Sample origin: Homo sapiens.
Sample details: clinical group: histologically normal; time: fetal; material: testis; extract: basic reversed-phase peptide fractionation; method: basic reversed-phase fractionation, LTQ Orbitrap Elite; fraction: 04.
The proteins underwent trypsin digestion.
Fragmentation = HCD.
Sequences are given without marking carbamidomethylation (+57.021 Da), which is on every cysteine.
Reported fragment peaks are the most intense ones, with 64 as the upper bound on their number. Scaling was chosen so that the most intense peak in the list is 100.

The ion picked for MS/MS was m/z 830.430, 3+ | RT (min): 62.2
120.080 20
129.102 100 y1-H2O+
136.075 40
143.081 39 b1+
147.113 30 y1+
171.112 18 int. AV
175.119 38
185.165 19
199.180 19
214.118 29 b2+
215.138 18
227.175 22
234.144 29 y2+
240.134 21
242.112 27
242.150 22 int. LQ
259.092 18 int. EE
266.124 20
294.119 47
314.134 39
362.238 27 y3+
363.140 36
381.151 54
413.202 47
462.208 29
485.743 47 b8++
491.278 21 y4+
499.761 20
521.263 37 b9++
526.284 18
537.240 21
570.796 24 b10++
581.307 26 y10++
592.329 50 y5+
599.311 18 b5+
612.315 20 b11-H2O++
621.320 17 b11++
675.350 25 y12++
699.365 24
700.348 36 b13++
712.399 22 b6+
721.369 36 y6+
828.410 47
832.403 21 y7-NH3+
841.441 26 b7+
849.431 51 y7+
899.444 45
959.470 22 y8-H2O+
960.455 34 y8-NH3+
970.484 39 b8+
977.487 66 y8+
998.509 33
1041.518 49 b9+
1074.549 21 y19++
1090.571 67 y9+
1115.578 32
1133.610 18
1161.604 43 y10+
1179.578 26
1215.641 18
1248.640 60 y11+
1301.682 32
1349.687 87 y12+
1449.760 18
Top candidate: (carb)-VAQKELEEAVTSALQQETEKSK (prob. 99%)
Monoisotopic mass: 2488.2657 Da
Share of listed intensity explained: 60%
Bonds covered: 20 of 21
Taxon: Homo sapiens
Residues the ladder does not order: K4-E5